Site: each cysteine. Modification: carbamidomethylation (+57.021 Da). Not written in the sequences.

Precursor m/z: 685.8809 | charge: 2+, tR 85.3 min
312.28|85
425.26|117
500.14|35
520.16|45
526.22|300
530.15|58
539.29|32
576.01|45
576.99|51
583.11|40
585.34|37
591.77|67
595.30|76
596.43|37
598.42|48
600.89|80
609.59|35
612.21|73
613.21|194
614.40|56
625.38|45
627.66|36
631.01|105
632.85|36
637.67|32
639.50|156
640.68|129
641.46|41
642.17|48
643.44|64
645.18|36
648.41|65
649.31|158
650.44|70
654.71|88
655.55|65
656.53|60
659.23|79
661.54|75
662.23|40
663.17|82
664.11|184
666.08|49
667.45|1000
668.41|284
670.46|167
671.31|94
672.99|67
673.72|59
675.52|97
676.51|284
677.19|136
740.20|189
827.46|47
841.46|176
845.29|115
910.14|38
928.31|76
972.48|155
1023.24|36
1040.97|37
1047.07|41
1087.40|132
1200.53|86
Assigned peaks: 312.28 [y2], 425.26 [y3], 526.22 [y4], 530.15 [b5], 600.89 [y10++], 613.21 [b6-H2O], 614.40 [b6-H2O iso1], 631.01 [b6], 639.50 [y5], 740.20 [y6], 827.46 [b8-H2O], 841.46 [y7], 845.29 [b8], 928.31 [b9-H2O], 972.48 [y8], 1087.40 [y9], 1200.53 [y10]
Best hit: VALDMTTLTIMR(+6)
Confidence: firm
Error: +4.9 ppm | Matched intensity: 32% | Backbone bonds with an ion: 9 of 11 | Protein match: 26S proteasome regulatory subunit 10B (Psmc6, P62334) | Organism: Mus musculus | Order taken from the database: V1-A2, M11-R12

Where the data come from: Sample origin: Mus musculus. Sample details: strain: TtT/GF; material: cultured cells; silac mix: vehicle (light) and SB431542 TGFβ receptor I inhibitor (heavy); fraction: fraction 11. Protease: trypsin. Spectra from LTQ Orbitrap. Fragment tolerance: 0.5 m/z.